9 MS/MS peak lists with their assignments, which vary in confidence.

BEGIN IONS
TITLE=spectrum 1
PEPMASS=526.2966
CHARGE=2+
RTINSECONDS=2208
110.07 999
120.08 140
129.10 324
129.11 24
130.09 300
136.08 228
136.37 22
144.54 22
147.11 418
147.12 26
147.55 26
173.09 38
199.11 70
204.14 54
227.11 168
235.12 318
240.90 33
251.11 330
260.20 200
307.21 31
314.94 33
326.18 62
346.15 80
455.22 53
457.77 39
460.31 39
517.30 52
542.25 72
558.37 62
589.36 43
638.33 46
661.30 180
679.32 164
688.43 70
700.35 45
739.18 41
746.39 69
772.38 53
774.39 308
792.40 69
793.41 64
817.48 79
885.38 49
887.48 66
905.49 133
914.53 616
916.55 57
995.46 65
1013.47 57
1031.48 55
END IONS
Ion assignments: 147.11 (y_1), 260.20 (y_2), 460.31 (y_4), 589.36 (y_5), 688.43 (y_6), 817.48 (y_7), 914.53 (y_8), 457.77 (y_8^2+), 235.12 (b_2), 679.32 (b_6), 792.40 (b_7), 905.49 (b_8), 129.10 (y_1-H2O), 130.09 (y_1-NH3), 346.15 (b_3-H2O), 661.30 (b_6-H2O), 774.39 (b_7-H2O), 887.48 (b_8-H2O), 517.30 (precursor-H2O^2+), 199.11 (internal PE-CO), 227.11 (internal PE), 326.18 (internal PEV), 542.25 (internal PEVQ(+0.98)S), 110.07 (Imm-H)
Peptide candidates:
* HPEVQ(+0.98)SILK, 0.99
Mods: deamidation on Q5
Error: +7.3 ppm
Precursor neutral mass: 1050.579 Da

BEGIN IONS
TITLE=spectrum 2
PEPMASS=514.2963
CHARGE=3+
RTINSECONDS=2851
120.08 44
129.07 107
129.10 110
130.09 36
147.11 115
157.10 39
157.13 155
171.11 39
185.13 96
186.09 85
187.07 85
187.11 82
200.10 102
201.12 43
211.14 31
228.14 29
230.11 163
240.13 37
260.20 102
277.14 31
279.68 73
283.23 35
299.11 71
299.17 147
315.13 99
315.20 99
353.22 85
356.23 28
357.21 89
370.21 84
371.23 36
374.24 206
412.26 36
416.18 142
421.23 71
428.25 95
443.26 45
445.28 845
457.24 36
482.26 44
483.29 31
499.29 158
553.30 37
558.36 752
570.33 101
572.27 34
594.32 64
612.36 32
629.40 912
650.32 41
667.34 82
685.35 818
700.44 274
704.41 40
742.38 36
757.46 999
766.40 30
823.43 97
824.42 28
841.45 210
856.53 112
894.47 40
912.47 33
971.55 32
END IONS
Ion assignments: 147.11 (y_1), 260.20 (y_2), 374.24 (y_3), 445.28 (y_4), 558.36 (y_5), 279.68 (y_5^2+), 629.40 (y_6), 315.20 (y_6^2+), 700.44 (y_7), 757.46 (y_8), 856.53 (y_9), 971.55 (y_10), 171.11 (b_2), 371.23 (b_4), 499.29 (b_5), 570.33 (b_6), 685.35 (b_7), 841.45 (b_9), 129.10 (y_1-H2O), 130.09 (y_1-NH3), 356.23 (y_3-H2O), 357.21 (y_3-NH3), 428.25 (y_4-NH3), 353.22 (b_4-H2O), 482.26 (b_5-NH3), 553.30 (b_6-NH3), 667.34 (b_7-H2O), 823.43 (b_9-H2O), 824.42 (b_9-NH3), 894.47 (b_10-H2O), 129.07 (internal GA), 157.10 (internal GV), 157.13 (internal AL-CO), 185.13 (internal AL), 186.09 (internal AN), 187.07 (internal AD), 200.10 (internal QA), 201.12 (internal VT), 228.14 (internal NL), 230.11 (internal TQ), 299.17 (internal LAN), 315.13 (internal QAD), 370.21 (internal ALAN), 412.26 (internal LANL), 416.18 (internal TQAD)
Peptide candidates:
* LGVTQADVGAALANLK, 0.99
Mods: none
Error: +3.2 ppm
Precursor neutral mass: 1539.867 Da

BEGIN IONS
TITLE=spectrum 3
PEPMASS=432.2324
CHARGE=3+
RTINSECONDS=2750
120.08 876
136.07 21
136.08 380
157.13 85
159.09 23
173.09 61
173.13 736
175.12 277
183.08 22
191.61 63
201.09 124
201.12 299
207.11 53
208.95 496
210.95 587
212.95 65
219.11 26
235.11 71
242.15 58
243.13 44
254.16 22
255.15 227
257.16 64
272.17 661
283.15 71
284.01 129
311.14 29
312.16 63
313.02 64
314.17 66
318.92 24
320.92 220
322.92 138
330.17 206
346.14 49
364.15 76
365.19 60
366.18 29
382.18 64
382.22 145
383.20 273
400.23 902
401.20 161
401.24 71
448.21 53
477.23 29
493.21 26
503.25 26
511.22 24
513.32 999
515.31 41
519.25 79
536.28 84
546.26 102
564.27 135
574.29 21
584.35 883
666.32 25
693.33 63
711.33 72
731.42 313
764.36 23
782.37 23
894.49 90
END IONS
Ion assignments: 175.12 (y_1), 272.17 (y_2), 400.23 (y_3), 513.32 (y_4), 257.16 (y_4^2+), 584.35 (y_5), 731.42 (y_6), 894.49 (y_7), 201.12 (b_2), 330.17 (b_3), 401.20 (b_4), 564.27 (b_5), 711.33 (b_6), 782.37 (b_7), 254.16 (y_2-H2O), 255.15 (y_2-NH3), 382.22 (y_3-H2O), 312.16 (b_3-H2O), 546.26 (b_5-H2O), 693.33 (b_6-H2O), 173.13 (a_2), 536.28 (a_5), 173.09 (internal EA-CO), 183.08 (internal EA-H2O), 201.09 (internal EA), 207.11 (internal AY-CO), 219.11 (internal FA), 235.11 (internal AY), 242.15 (internal IQ), 243.13 (internal LE), 283.15 (internal YF-CO), 311.14 (internal YF), 314.17 (internal LEA), 346.14 (internal EAY-H2O), 364.15 (internal EAY), 382.18 (internal AYF), 511.22 (internal EAYF), 120.08 (Imm-F), 136.08 (Imm-Y)
Peptide candidates:
* SLEAYFAIQPR, 0.99
Mods: none
Error: +2.8 ppm
Precursor neutral mass: 1293.675 Da

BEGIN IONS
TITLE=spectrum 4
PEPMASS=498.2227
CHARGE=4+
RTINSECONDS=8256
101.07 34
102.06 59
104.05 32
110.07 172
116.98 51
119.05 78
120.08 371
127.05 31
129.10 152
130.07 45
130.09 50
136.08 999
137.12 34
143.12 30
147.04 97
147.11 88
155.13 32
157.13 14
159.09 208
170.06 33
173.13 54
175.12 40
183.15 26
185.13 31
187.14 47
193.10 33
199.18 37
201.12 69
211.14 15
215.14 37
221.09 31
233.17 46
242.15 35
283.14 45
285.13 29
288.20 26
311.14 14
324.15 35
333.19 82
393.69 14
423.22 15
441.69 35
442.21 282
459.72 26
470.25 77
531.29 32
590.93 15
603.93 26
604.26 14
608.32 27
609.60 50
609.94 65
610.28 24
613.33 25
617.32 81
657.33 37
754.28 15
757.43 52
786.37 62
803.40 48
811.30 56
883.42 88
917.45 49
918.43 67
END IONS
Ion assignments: 147.11 (y_1), 333.19 (y_2), 470.25 (y_3), 617.32 (y_4), 803.40 (y_5), 918.43 (y_6), 459.72 (y_6^2+), 609.60 (y_15^3+), 221.09 (b_2), 129.10 (y_1-H2O), 130.09 (y_1-NH3), 393.69 (y_5-NH3^2+), 193.10 (a_2), 285.13 (internal FH), 324.15 (internal HW), 101.07 (Imm-Q), 110.07 (Imm-H), 120.08 (Imm-F), 136.08 (Imm-Y), 159.09 (Imm-W), 609.94 (y_15^3+ isotope)
Peptide candidates:
* YGDNNHSQGVN(+0.98)WFHWK, 0.65
* YGDNN(+0.98)HSQGVNWFHWK, 0.10
* YGDN(+0.98)NHSQGVNWFHWK, 0.10
* YGDNNHSQ(+0.98)GVNWFHWK, 0.05
Precursor neutral mass: 1988.862 Da

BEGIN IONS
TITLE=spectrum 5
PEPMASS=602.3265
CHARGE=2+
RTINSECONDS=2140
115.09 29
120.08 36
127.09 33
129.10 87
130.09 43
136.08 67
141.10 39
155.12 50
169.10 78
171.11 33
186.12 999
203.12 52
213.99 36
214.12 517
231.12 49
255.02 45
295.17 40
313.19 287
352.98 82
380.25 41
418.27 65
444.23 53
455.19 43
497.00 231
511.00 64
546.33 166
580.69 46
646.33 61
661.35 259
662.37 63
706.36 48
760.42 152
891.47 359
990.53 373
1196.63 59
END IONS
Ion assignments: 418.27 (y_4), 546.33 (y_5), 661.35 (y_6), 760.42 (y_7), 891.47 (y_8), 990.53 (y_9), 214.12 (b_2), 313.19 (b_3), 444.23 (b_4), 129.10 (y_1-H2O), 130.09 (y_1-NH3), 295.17 (b_3-H2O), 186.12 (a_2), 171.11 (internal GL), 203.12 (internal VM-CO), 231.12 (internal VM)
Peptide candidates:
* NVVMVN(+0.98)QGLTK, 0.98
Mods: deamidation on N6
Error: +4.6 ppm
Precursor neutral mass: 1202.638 Da

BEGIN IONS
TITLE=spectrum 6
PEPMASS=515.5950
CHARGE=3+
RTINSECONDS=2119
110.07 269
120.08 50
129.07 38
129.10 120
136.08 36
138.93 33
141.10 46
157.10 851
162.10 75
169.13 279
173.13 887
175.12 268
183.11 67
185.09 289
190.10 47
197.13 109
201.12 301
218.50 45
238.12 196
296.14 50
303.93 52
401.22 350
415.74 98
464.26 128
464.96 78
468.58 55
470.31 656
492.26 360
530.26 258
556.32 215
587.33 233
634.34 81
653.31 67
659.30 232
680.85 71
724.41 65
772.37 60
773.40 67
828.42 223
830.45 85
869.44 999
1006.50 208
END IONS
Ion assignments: 175.12 (y_1), 401.22 (y_3), 530.26 (y_4), 659.30 (y_5), 869.44 (y_7), 1006.50 (y_8), 680.85 (y_12^2+), 185.09 (b_2), 773.40 (b_8), 157.10 (a_2), 169.13 (internal PV-CO), 197.13 (internal PV), 296.14 (internal SAH), 492.26 (internal PVSAH), 110.07 (Imm-H)
Peptide candidates:
* SPPVSAHPLEQ(+0.98)PER, 0.99
Mods: deamidation on Q11
Error: +0.1 ppm
Precursor neutral mass: 1543.763 Da

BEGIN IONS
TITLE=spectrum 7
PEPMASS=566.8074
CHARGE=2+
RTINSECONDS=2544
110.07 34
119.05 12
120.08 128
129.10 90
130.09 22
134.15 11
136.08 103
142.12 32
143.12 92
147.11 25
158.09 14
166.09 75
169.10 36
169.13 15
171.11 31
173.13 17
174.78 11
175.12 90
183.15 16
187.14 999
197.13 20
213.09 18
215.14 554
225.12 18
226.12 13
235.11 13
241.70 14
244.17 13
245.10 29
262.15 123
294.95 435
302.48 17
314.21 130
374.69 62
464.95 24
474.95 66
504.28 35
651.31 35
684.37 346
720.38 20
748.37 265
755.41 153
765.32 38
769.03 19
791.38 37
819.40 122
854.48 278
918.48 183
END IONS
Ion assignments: 175.12 (y_1), 262.15 (y_2), 504.28 (y_4), 651.31 (y_5), 748.37 (y_6), 374.69 (y_6^2+), 819.40 (y_7), 918.48 (y_8), 215.14 (b_2), 314.21 (b_3), 158.09 (y_1-NH3), 684.37 (y_6-CH4SO), 755.41 (y_7-CH4SO), 854.48 (y_8-CH4SO), 197.13 (b_2-H2O), 187.14 (a_2), 143.12 (internal VA-CO), 169.10 (internal AP), 171.11 (internal VA), 245.10 (internal PM(+15.99))
Peptide candidates:
* TIVAPM(+15.99)LESR, 0.99
Mods: oxidation on M6
Error: +3.9 ppm
Precursor neutral mass: 1131.600 Da

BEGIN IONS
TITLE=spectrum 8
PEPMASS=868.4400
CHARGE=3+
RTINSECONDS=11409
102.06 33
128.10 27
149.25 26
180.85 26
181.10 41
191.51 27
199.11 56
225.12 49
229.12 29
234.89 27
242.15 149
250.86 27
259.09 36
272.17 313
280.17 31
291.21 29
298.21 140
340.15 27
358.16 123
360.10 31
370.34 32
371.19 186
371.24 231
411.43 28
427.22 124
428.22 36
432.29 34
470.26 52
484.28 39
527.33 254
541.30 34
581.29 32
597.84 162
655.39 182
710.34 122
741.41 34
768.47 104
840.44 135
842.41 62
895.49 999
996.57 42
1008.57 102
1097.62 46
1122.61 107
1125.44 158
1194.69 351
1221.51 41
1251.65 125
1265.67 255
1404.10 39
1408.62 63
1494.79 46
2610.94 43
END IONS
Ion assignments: 272.17 (y_2), 371.24 (y_3), 527.33 (y_5), 655.39 (y_6), 768.47 (y_7), 996.57 (y_9), 1097.62 (y_10), 1194.69 (y_11), 597.84 (y_11^2+), 360.10 (internal EDD), 371.19 (internal ELQ), 427.22 (internal DLPT), 470.26 (internal VELQ), 102.06 (Imm-E)
Peptide candidates:
* AVPPNN(+0.98)SNAAEDDLPTVELQGVVPR, 0.25
* AVPPNNSN(+0.98)AAEDDLPTVELQGVVPR, 0.25
* AVPPN(+0.98)NSNAAEDDLPTVELQGVVPR, 0.20
* AVPPNNSNAAEDDLPTVELQGVVPR at M+1, 0.20
Precursor neutral mass: 2602.298 Da

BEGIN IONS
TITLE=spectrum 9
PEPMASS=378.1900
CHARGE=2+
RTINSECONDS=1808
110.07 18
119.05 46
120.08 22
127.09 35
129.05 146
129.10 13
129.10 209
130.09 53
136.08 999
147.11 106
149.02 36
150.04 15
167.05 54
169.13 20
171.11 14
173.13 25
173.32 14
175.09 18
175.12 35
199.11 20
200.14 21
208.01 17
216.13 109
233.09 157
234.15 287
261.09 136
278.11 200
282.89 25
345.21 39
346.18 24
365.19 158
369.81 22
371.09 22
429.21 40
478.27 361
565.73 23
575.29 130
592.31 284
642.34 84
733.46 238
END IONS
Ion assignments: 147.11 (y_1), 234.15 (y_2), 365.19 (y_3), 478.27 (y_4), 592.31 (y_5), 278.11 (b_2), 129.10 (y_1-H2O), 130.09 (y_1-NH3), 216.13 (y_2-H2O), 575.29 (y_5-NH3), 261.09 (b_2-NH3), 136.08 (Imm-Y)
Peptide candidates:
* YNLMSK, 0.95
Mods: none
Error: -3.9 ppm
Precursor neutral mass: 754.365 Da

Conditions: In terms of species, the sample is from Homo sapiens. Digestion protease: trypsin. The fragmentation method was HCD.